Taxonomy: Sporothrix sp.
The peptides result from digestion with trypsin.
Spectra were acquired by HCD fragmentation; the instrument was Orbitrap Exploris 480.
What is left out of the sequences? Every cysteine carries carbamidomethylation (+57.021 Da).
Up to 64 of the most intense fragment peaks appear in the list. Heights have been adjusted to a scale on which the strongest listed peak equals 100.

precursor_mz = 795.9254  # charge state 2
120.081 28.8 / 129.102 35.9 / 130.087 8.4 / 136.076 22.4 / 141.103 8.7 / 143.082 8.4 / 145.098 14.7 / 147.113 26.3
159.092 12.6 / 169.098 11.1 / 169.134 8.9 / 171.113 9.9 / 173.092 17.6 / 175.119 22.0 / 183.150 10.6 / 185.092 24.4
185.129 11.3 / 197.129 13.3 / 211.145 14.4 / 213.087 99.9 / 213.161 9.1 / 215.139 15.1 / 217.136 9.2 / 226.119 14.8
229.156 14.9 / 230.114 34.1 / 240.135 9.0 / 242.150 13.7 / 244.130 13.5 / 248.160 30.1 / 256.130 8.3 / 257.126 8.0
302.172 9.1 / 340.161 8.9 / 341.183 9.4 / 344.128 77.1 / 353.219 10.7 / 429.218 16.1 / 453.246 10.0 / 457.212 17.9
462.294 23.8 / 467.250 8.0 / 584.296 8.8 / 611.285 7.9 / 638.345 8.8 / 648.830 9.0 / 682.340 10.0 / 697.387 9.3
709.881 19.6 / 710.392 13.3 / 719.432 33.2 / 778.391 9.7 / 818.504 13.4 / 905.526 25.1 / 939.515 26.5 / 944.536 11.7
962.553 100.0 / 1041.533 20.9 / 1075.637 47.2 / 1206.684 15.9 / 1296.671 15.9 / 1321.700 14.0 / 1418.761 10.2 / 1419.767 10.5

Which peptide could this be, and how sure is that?
ATPDMLGSVGSITITK (99%)

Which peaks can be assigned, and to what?
147.113	y_1
248.160	y_2
462.294	y_4
719.432	y_7
818.504	y_8
905.526	y_9
962.553	y_10
1075.637	y_11
1206.684	y_12
1321.700	y_13
1418.761	y_14
709.881	y_14(2+)
173.092	b_2
129.102	y_1-18
130.087	y_1-17
944.536	y_10-18
611.285	b_6-18
145.098	a_2
242.150	a_3
226.119	int GSV-18
244.130	int GSV
302.172	int SIT
344.128	int PDM
457.212	int PDML
1419.767	y_14+i

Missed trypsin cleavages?
It has none.

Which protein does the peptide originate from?
Chaperonin (HSP60, A0ABP0BD99, Sporothrix eucalyptigena), residues 345 to 360 (not unique: other genes encoding it, 1).